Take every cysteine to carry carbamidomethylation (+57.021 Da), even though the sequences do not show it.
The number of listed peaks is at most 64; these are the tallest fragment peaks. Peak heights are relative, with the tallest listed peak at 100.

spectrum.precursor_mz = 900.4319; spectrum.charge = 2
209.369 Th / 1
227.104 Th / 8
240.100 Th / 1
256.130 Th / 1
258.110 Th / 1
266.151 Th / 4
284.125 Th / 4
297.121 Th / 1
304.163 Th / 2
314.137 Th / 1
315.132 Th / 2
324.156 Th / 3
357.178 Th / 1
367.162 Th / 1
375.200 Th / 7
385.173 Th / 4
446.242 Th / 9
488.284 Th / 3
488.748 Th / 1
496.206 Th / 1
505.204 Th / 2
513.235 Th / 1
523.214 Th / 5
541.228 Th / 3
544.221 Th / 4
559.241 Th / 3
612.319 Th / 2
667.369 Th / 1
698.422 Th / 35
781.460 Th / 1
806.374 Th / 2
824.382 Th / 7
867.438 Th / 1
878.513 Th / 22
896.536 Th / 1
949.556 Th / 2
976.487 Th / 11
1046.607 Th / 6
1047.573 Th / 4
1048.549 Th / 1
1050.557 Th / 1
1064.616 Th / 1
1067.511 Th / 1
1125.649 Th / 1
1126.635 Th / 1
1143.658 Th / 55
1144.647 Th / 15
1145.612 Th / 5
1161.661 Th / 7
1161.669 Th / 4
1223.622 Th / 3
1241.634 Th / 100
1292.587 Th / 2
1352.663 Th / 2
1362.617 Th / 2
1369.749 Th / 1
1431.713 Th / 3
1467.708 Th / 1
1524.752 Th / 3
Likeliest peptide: SSTGPEPPAPT[+79.9663]PLLAER [almost certain, 99%]
PTMs: phosphorylation on T11; Molecular formula: C75H123N20O29P; Monoisotopic mass: 1798.8502 Da; Error: -0.6 ppm; Matched intensity: 80%; Bonds covered: 7 of 16; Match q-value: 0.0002; Residues the ladder does not order: S1-T3, G4-E6, P7-A9, P10-T11, P12-L13, E16-R17
Interpreted peaks: 227.104 is internal-PE | 256.130 is internal-TGP | 258.110 is b3-H2O | 266.151 is internal-PPA | 284.125 is internal-GPE | 304.163 is y2 | 315.132 is b4-H2O | 324.156 is internal-PEP | 375.200 is y3 | 385.173 is internal-TGPE | 488.284 is y4 | 488.748 is y8^2+ | 541.228 is b6-H2O | 544.221 is internal-PPAPT[+79.9663] | 559.241 is b6 | 612.319 is y11-H2O^2+ | 698.422 is y6 | 781.460 is y7-H3PO4 | 806.374 is b9-H2O | 824.382 is b9 | 878.513 is y8-H3PO4 | 949.556 is y9-H3PO4 | 976.487 is y8 | 1046.607 is y10-H3PO4 | 1143.658 is y11-H3PO4 | 1223.622 is y11-H2O | 1241.634 is y11 | 1352.663 is y12-H2O | 1369.749 is y13-H3PO4 | 1524.752 is y14

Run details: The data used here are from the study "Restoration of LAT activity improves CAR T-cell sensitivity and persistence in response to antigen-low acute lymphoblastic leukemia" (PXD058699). The sample material stems from Homo sapiens. Digestion protease: trypsin. Source instrument: Q Exactive HF-X. Processing: isotope clusters collapsed and converted to charge 1; other peaks left as measured.